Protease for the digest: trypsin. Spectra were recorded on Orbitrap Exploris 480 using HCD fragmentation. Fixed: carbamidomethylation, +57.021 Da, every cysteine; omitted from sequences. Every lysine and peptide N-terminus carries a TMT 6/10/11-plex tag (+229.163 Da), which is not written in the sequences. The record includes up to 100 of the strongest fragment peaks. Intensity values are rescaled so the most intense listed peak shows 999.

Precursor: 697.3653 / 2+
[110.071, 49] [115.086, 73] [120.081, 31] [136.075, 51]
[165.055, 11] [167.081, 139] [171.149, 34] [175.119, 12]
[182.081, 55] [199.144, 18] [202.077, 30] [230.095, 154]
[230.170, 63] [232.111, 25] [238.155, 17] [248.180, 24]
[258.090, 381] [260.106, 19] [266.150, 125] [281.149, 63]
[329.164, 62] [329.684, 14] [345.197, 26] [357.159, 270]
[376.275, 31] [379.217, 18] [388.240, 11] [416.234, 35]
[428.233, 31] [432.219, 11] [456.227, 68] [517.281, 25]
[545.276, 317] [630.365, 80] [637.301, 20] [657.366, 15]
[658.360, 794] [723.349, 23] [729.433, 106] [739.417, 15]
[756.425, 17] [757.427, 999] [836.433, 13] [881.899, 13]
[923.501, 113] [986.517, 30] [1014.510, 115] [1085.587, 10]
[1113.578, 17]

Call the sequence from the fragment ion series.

The precursor ion at m/z 697.3653 carries charge 2+, so its neutral mass is 1392.716 Da.

For the y series, read from the C-terminus and start from water plus a proton (19.018):
y1 182.081: +163.063 = Y
y2 281.149: +99.068 = V
y ion 637.301: +356.152 = a gap that this step does not resolve
Last y -> MH+ (whole peptide): 756.42 = a gap that this step does not resolve

The b ladder begins at 1.007 (a proton) and is read from the N-terminus:
b1 345.197: +344.190 = D with the terminal +229.16
b2 416.234: +71.037 = A
b3 545.276: +129.042 = E
b4 658.360: +113.084 = L/I
b5 757.427: +99.067 = V
b7 1014.510: +257.083 = a gap that fits C(+57.02) + P, or E + Q (order open)
b8 1113.578: +99.068 = V
What remains between the final b ion and the whole peptide (MH+, less water)? 262.13 = a gap that fits V + Y (order open)

Together the steps give DAELV{257.083}VVY, with each open stretch written as its mass. L is written for L/I.

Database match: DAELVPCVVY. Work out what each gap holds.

- PC[+57.0215]: calculated 257.083, observed 257.083
Its calculated mass is 1392.716 Da, and the precursor gives 1392.716.

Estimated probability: 99%
Peak annotations: 757.43: b5 | 658.36: b4 | 258.09: internal PC | 545.28: b3 | 357.16: internal VPC | 230.10: internal PC-CO | 1014.51: b7 | 729.43: a5 | 630.37: a4 | 456.23: internal VPCV | 281.15: y2 | 230.17: intact tag | 182.08: y1 | 136.08: immonium Y | 416.23: b2 | 171.15: internal VV-CO | 986.52: a7 | 345.20: b1 | 517.28: a3 | 232.11: internal CV-CO | 637.30: y5 | 260.11: internal CV | 199.14: internal VV | 1113.58: b8 | 739.42: b5-H2O | 388.24: a2 | 1085.59: a8